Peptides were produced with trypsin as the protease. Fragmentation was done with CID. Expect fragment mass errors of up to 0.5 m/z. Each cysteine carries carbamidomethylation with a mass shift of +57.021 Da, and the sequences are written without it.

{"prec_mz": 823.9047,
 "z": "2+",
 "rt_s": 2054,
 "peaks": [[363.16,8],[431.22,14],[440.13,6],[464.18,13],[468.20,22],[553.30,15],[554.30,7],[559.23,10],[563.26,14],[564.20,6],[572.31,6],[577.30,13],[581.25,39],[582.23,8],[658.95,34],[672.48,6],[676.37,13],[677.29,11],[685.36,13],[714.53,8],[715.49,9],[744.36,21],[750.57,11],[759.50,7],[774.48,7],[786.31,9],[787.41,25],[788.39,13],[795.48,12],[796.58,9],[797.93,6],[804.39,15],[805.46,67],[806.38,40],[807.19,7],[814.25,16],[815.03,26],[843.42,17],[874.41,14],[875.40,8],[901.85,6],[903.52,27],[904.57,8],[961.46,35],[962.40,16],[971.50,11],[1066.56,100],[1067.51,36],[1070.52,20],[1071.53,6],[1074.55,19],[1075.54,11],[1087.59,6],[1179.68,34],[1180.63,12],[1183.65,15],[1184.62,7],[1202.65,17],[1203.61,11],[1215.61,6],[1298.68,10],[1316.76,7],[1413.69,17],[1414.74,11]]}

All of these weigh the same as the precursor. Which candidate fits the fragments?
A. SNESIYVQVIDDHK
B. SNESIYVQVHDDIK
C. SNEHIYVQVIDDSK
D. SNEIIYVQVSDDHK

Pick C, SNEHIYVQVIDDSK.

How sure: high
Interpreted peaks: a4 at 440.13 | y4 at 464.18 | b4 at 468.20 | a5 at 553.30 | y5-18 at 559.23 | b5-18 at 563.26 | y5 at 577.30 | b5 at 581.25 | b5 isotope at 582.23 | y11(2+) at 658.95 | y6 at 676.37 | y12-18(2+) at 714.53 | b6 at 744.36 | y7-17 at 787.41 | y7-17 isotope at 788.39 | y7 at 804.39 | p-18(2+) at 815.03 | b7 at 843.42 | y8 at 903.52 | y8 isotope at 904.57 | b8 at 971.50 | y9 at 1066.56 | y9 isotope at 1067.51 | b9 at 1070.52 | b9 isotope at 1071.53 | y10 at 1179.68 | y10 isotope at 1180.63 | b10 at 1183.65 | b10 isotope at 1184.62 | b11 at 1298.68 | y11 at 1316.76 | b12 at 1413.69 | b12 isotope at 1414.74